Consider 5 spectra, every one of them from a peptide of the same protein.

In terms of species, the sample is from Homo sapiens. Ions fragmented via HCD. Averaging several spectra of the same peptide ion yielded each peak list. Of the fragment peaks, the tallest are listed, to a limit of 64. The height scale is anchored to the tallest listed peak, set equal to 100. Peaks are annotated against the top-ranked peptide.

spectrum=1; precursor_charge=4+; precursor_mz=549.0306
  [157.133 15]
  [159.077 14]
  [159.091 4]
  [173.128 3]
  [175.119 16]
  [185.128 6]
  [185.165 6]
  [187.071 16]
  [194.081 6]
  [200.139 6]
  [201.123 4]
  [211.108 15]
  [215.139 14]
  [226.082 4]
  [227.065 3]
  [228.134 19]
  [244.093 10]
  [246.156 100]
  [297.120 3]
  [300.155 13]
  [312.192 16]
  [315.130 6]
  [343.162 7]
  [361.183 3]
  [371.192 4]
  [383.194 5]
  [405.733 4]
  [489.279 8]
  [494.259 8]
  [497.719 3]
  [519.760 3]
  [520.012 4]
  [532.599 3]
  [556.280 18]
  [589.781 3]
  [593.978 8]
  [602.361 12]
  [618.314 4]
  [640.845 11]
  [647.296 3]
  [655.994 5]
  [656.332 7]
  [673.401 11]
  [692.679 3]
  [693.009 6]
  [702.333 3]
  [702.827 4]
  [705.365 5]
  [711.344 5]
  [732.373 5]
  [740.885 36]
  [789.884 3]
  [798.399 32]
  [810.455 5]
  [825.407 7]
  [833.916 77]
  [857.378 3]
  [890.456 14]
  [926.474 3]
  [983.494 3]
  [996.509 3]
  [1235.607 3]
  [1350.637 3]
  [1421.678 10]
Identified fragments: AI-CO internal = 157.13, DA-CO internal = 159.08, y1 = 175.12, AI internal = 185.13, DA internal = 187.07, a2 = 200.14, b2-NH3 = 211.11, b2 = 228.13, QD internal = 244.09, y2 = 246.16, DAI internal = 300.16, QDA internal = 315.13, b3 = 343.16, y3 = 361.18, DAIA internal = 371.19, y7^2 = 405.73, y4 = 489.28, y13^3 = 494.26, y14^3 = 532.60, y15^3 = 556.28, y16^3 = 593.98, y5 = 602.36, y11^2 = 640.85, y18^3 = 655.99, y18^3 M+1 = 656.33, y6 = 673.40, y12^2 = 705.37, y13-NH3^2 = 732.37, y13^2 = 740.89, y14-NH3^2 = 789.88, y14^2 = 798.40, y7 = 810.46, y15-NH3^2 = 825.41, y15^2 = 833.92, y16^2 = 890.46, y18^2 = 983.49
Suggested sequence: VQDAIADAEQRGEHALKDAR, near certain

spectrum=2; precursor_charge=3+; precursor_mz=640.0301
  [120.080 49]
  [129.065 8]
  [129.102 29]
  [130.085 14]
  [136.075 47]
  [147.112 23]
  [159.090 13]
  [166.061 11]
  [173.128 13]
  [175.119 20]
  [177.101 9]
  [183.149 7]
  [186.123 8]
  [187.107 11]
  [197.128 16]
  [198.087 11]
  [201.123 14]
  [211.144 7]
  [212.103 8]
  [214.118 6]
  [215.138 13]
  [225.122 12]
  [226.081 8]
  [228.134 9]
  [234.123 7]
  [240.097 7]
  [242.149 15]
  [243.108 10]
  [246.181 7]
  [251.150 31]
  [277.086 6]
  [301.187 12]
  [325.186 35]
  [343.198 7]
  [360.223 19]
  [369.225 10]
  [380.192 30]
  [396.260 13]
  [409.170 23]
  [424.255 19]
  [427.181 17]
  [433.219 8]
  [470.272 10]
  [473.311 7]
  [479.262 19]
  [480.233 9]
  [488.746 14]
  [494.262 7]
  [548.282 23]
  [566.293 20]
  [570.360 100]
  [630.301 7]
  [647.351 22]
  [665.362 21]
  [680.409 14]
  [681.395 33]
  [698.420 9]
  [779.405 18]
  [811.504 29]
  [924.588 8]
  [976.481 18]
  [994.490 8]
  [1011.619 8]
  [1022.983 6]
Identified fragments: y1-H2O = 129.10, y1-NH3 = 130.09, y1 = 147.11, SL-CO internal = 173.13, PL-CO internal = 183.15, VN-CO internal = 186.12, VS internal = 187.11, SL internal = 201.12, PL internal = 211.14, VN internal = 214.12, LN internal = 228.13, LQ internal = 242.15, NQ internal = 243.11, y2 = 246.18, b2 = 251.15, PLN internal = 325.19, y3-NH3 = 343.20, y3 = 360.22, b3 = 380.19, PLNV internal = 424.26, y4 = 473.31, b4 = 479.26, b9-H2O^2 = 488.75, b5-H2O = 548.28, b5 = 566.29, y5 = 570.36, b6-H2O = 647.35, b6 = 665.36, y6-NH3 = 681.40, y6 = 698.42, b7 = 779.41, y7 = 811.50, y8 = 924.59, b9-H2O = 976.48, b9 = 994.49, y9 = 1011.62
Suggested sequence: IHEVSVNQSLLQPLNVK, near certain

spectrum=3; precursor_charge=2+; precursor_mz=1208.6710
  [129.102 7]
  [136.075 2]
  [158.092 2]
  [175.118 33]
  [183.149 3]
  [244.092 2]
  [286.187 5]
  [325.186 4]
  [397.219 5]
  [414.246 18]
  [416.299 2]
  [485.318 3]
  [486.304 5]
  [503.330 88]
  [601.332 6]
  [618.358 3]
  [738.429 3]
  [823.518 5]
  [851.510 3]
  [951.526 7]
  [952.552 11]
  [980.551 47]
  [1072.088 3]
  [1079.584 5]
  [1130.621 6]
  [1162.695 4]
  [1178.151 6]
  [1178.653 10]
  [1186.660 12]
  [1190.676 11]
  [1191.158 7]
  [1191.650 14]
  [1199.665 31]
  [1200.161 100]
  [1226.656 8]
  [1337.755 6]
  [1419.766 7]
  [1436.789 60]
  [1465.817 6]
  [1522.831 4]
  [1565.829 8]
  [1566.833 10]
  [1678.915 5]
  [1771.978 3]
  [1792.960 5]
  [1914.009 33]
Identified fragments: a2 = 129.10, imm(Y) = 136.08, y1-NH3 = 158.09, y1 = 175.12, y2-NH3 = 286.19, PIN internal = 325.19, b4-NH3 = 397.22, b4 = 414.25, y3 = 416.30, y4-H2O = 485.32, y4-NH3 = 486.30, y4 = 503.33, y5-NH3 = 601.33, y5 = 618.36, b7 = 738.43, a8 = 823.52, b8 = 851.51, y8 = 951.53, a9 = 952.55, b9 = 980.55, y9 = 1079.58, y19^2 = 1130.62, parent-H2O^2 = 1199.67, parent-NH3^2 = 1200.16, y10 = 1226.66, b12 = 1337.76, y12-NH3 = 1419.77, y12 = 1436.79, b13 = 1465.82, b14 = 1522.83, y13 = 1565.83, y13 M+1 = 1566.83, y14 = 1678.92, y15 = 1792.96, b17 = 1914.01
Suggested sequence: VGTRPINLEPIFQGYIDSLKR, near certain

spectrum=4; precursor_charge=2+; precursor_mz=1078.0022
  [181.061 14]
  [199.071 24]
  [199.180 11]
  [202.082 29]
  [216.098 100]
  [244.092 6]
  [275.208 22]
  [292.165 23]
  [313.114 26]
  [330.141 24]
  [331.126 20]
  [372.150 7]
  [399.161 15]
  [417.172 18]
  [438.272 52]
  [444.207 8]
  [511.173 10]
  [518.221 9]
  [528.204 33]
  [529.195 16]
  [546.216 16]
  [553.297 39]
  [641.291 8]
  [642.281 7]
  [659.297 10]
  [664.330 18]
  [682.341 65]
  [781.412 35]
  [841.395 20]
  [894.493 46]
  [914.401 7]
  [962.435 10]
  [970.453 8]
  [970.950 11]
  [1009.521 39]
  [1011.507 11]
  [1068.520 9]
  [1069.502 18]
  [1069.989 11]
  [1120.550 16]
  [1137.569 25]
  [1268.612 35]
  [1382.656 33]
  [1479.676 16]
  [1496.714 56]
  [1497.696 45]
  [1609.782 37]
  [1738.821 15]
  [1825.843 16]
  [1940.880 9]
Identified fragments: b2-NH3 = 199.07, NS internal = 202.08, b2 = 216.10, QD internal = 244.09, y2 = 275.21, YK internal = 292.17, b3-NH3 = 313.11, b3 = 330.14, NSE internal = 331.13, b4-H2O = 399.16, b4 = 417.17, y3 = 438.27, NSEL internal = 444.21, a5 = 518.22, b5-H2O = 528.20, b5-NH3 = 529.20, b5 = 546.22, y4 = 553.30, b6-H2O = 641.29, b6-NH3 = 642.28, b6 = 659.30, y5-H2O = 664.33, y5 = 682.34, y6 = 781.41, y7 = 894.49, y16^2 = 970.45, y16^2 M+1 = 970.95, y8 = 1009.52, parent-NH3^2 = 1069.50, parent-NH3^2 M+1 = 1069.99, y9-NH3 = 1120.55, y9 = 1137.57, y10 = 1268.61, y11 = 1382.66, y12-NH3 = 1479.68, y12 = 1496.71, y12 M+1 = 1497.70, y13 = 1609.78, y14 = 1738.82, y15 = 1825.84
Suggested sequence: SQNSELNNMQDLVEDYKK, near certain

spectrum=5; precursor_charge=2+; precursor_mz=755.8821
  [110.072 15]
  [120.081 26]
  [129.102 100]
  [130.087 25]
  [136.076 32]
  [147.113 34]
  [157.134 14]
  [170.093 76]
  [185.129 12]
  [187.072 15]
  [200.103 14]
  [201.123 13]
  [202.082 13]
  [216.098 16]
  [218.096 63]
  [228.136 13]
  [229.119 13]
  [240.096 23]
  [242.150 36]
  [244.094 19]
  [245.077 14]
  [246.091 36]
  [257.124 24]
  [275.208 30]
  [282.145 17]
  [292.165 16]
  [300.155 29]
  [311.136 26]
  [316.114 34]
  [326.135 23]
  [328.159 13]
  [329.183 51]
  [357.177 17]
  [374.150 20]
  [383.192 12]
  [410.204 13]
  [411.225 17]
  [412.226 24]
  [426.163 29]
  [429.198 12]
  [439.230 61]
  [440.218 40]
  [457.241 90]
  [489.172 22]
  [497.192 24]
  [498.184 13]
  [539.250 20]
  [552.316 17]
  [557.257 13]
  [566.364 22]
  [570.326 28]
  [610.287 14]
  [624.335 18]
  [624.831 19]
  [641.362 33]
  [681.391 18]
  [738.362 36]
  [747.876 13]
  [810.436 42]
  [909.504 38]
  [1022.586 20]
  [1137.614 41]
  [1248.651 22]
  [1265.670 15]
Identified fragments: y1-H2O = 129.10, y1-NH3 = 130.09, imm(Y) = 136.08, y1 = 147.11, a2 = 218.10, b2 = 246.09, y2 = 275.21, QDL internal = 357.18, b3 = 374.15, b4 = 489.17, y4 = 566.36, y10-H2O^2 = 624.34, y10-NH3^2 = 624.83, y5 = 681.39, y6 = 810.44, y7 = 909.50, y8 = 1022.59, y9 = 1137.61, y10-NH3 = 1248.65, y10 = 1265.67
Suggested sequence: NMQDLVEDYKKK, near certain

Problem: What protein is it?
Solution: Keratin, type II cytoskeletal 2 epidermal (KRT2, P35908).

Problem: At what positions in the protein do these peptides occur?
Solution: IHEVSVNQSLLQPLNVK (150-166), VGTRPINLEPIFQGYIDSLKR (218-238), SQNSELNNMQDLVEDYKK (249-266), NMQDLVEDYKKK (256-267), VQDAIADAEQRGEHALKDAR (420-439).

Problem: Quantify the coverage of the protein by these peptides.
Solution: 12% coverage, from 77 of 639 residues.